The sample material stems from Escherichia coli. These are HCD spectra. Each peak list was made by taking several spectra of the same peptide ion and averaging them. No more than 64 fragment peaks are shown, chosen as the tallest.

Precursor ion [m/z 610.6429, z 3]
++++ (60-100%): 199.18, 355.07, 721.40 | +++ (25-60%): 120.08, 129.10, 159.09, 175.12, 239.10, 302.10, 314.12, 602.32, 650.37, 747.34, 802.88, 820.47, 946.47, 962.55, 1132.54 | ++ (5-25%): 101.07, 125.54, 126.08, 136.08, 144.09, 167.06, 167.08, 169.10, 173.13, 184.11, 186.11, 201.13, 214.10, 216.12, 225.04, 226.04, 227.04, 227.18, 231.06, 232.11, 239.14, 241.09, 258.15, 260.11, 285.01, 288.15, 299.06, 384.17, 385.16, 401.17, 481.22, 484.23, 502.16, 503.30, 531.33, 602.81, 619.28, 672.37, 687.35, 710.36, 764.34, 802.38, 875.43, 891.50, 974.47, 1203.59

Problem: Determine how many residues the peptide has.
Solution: 16 amino acid residues.

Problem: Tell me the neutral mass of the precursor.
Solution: That works out to 1828.907 Da: (m/z − 1.00728) × 3.

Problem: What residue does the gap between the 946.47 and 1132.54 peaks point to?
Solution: Spacing 186.07 -> tryptophan (W), residue mass 186.08.

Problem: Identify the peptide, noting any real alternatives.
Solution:
#1 LIDDAVAWAKQQSNDR (prob. 0.99)

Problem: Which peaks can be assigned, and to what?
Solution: 199.18 -> a2; 946.47 -> y8; 175.12 -> y1; 302.10 -> internal DDA; 802.88 -> y14++ iso1; 1132.54 -> y9; 747.34 -> y6; 159.09 -> W immonium; 875.43 -> y7; 1203.59 -> y10; 802.38 -> y14++; 401.17 -> internal DDAV; 227.18 -> b2; 687.35 -> y12++; 619.28 -> y5; 101.07 -> Q immonium

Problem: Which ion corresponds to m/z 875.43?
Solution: At m/z 875.43 the ion is y7, which denotes the last 7 residues (KQQSNDR), charge 1+.